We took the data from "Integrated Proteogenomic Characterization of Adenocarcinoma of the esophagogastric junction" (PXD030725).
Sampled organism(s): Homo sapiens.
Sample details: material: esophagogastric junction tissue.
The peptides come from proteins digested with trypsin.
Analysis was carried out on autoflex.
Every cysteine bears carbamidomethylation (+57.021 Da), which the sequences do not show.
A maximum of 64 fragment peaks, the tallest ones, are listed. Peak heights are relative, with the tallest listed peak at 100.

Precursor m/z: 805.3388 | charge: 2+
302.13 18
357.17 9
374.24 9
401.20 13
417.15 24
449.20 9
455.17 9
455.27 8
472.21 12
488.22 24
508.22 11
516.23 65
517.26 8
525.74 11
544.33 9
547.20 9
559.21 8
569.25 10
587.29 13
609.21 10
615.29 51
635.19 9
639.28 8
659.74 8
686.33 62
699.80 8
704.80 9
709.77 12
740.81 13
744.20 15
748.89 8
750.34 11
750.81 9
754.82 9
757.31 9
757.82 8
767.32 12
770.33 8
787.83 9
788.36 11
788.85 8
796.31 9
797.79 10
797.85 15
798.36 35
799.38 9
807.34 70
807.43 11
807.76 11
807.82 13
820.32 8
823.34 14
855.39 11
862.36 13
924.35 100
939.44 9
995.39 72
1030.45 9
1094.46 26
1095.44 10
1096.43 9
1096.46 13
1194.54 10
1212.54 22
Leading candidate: AGCQVVAPSDMM[+15.9949]DGR, tentative; AGCQVVAPSDM[+15.9949]MDGR, tentative
Protein match: Delta-aminolevulinic acid dehydratase (ALAD, P13716)
Protein positions: 160-174
Precursor neutral mass: 1608.663 Da
Ion assignments (best match): 924.35 y8, 995.39 y9, 516.23 b5, 686.33 b7, 615.29 b6, 1094.46 y10, 417.15 b4